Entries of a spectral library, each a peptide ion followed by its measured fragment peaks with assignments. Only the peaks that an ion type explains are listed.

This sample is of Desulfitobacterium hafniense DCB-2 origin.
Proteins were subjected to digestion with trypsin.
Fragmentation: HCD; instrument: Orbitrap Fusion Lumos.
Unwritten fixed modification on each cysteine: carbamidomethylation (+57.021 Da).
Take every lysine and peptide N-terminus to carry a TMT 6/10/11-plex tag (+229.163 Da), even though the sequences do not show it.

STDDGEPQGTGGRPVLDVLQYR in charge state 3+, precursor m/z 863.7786
136.076, 23.2 (Imm-Y)
158.093, 22.3 (y1-NH3)
169.134, 13.6 (internal PV-CO)
175.119, 40.2 (y1)
197.129, 10.3 (internal PV)
198.124, 7.2 (internal PQ-CO)
226.119, 21.8 (internal PQ)
230.171, 84.6 (intact tag)
242.151, 9.8 (internal LQ)
283.141, 11.3 (internal PQG)
289.208, 14.1 (a1)
317.203, 17.0 (b1)
321.157, 18.4 (y2-NH3)
338.183, 11.6 (y2)
418.252, 9.4 (b2)
425.241, 17.3 (internal PVLD)
466.243, 8.6 (y3)
533.279, 36.7 (b3)
579.327, 13.7 (y4)
648.306, 60.8 (b4)
678.395, 98.3 (y5)
705.328, 31.4 (b5)
744.352, 8.0 (b13++)
744.854, 8.4 (b13++ 13C)
793.422, 19.3 (y6)
806.375, 44.6 (a6)
834.370, 100.0 (b6)
869.969, 11.8 (y16-NH3++)
878.480, 41.1 (y16++)
906.507, 17.4 (y7)
956.468, 56.8 (b17++)
971.512, 33.5 (y18++)
1005.575, 7.7 (y8)
1029.027, 14.0 (y19++)
1029.528, 20.3 (y19++ 13C)
1059.482, 7.9 (b8)
1062.546, 7.2 (b19++)
1063.048, 10.5 (b19++ 13C)
1102.627, 86.5 (y9)
1355.742, 10.2 (y12-NH3)
1513.816, 12.9 (y14-NH3)
Estimated confidence: almost certain

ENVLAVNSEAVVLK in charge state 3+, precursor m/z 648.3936
102.055, 2.6 (Imm-E)
143.118, 4.9 (internal AV-CO)
171.113, 4.5 (internal AV)
174.088, 1.8 (internal NS-CO)
184.072, 6.0 (internal NS-H2O)
189.088, 1.6 (internal SE-CO)
199.072, 4.5 (internal SE-H2O)
201.088, 1.9 (internal EA)
202.083, 8.5 (internal NS)
214.119, 6.1 (internal NV)
217.083, 7.5 (internal SE)
230.171, 15.6 (intact tag)
283.141, 4.2 (internal VNS-H2O)
285.157, 2.7 (internal AVN)
288.120, 5.9 (internal SEA)
301.152, 2.1 (internal VNS)
313.115, 5.3 (internal NSE-H2O)
331.126, 4.4 (internal NSE)
359.215, 3.2 (b1)
376.278, 51.1 (y1)
402.164, 2.6 (internal NSEA)
445.263, 1.8 (a2)
473.258, 14.0 (b2)
489.362, 63.0 (y2)
544.332, 11.2 (a3)
572.327, 44.9 (b3)
588.431, 52.0 (y3)
657.417, 3.4 (a4)
685.411, 52.1 (b4)
687.500, 18.8 (y4)
728.453, 2.9 (a5)
756.449, 100.0 (b5)
758.537, 14.6 (y5)
827.522, 2.7 (a6)
855.518, 43.2 (b6)
887.580, 3.4 (y6)
969.561, 12.8 (b7)
974.612, 2.3 (y7)
1038.583, 4.8 (b8-H2O)
1056.593, 3.0 (b8)
1088.656, 2.1 (y8)
1168.615, 2.0 (b9-NH3)
1185.637, 4.3 (b9)
1256.673, 5.3 (b10)
Estimated confidence: almost certain